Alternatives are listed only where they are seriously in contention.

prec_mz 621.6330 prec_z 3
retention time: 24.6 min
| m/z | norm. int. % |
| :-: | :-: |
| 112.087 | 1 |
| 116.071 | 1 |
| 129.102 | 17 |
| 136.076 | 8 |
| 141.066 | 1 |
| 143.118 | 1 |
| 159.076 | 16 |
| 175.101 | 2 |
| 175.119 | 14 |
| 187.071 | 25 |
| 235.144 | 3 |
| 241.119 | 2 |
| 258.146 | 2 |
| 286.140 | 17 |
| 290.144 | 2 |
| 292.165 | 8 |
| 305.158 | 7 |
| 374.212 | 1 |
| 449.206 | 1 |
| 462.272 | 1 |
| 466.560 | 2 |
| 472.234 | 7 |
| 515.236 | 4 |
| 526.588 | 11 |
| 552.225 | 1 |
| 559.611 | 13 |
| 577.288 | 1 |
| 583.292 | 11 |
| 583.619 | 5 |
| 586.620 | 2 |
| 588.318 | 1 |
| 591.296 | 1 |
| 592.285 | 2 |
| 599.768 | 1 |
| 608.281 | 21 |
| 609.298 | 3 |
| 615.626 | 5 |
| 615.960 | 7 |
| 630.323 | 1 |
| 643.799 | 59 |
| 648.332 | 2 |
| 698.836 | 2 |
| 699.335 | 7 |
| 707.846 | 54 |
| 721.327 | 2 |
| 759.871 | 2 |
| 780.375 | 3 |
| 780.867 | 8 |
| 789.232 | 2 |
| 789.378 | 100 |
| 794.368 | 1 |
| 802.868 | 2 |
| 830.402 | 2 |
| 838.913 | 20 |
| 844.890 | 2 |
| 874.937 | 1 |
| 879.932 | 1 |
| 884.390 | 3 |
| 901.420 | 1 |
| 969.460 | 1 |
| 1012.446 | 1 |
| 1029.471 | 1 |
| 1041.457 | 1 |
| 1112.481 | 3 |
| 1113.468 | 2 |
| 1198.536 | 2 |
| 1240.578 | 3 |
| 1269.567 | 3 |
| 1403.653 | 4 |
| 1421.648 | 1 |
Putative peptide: DAVYKAWQYEYRDR
Confidence in the match: 99%
Alternative assignments: nothing close
Molecular formula: C85H119N23O25
Theoretical neutral mass: 1861.8747 Da
Share of listed intensity explained: 86%
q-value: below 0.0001
Protein match: Large ribosomal subunit protein bL20 (rplT, B2ULJ1)
Residues: 37-50
Taxon: Akkermansia muciniphila
Measured neutral mass: 1861.877 Da
Order not shown by the fragments: Y9-E10, Y11-R12
Assigned peaks: 112.09 is imm. R-NH3, 136.08 is imm. Y, 159.08 is a2, 175.12 is y1, 187.07 is b2, 258.15 is a3, 286.14 is b3, 290.14 is y2, 292.17 is int. YK, 305.16 is y4++, 449.21 is b4, 462.27 is int. AVYK, 515.24 is y7++, 526.59 is y11+++, 559.61 is y12+++, 577.29 is b5, 583.29 is y13+++, 591.30 is y4-H2O, 592.29 is y4-NH3, 599.77 is y8-NH3++, 608.28 is y8++, 615.63 is p-H2O+++, 615.96 is p-NH3+++, 630.32 is b6-H2O, 643.80 is y9++, 648.33 is b6, 698.84 is y10-H2O++, 699.34 is y10-NH3++, 707.85 is y10++, 721.33 is y5-NH3, 780.38 is y11-H2O++, 780.87 is y11-NH3++, 789.38 is y11++, 830.40 is y12-NH3++, 838.91 is y12++, 844.89 is b13++, 884.39 is y6-NH3, 901.42 is y6, 1012.45 is y7-NH3, 1029.47 is y7, 1198.54 is y8-NH3, 1269.57 is y9-NH3

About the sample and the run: This one is from Akkermansia muciniphila ATCC BAA-835. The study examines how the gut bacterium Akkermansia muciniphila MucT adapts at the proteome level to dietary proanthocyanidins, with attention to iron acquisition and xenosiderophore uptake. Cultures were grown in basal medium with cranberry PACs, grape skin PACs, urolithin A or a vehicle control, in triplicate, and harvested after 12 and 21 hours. Protein cleavage by trypsin. The measurements used Orbitrap Exploris 480 as the mass spectrometer and HCD for fragmentation.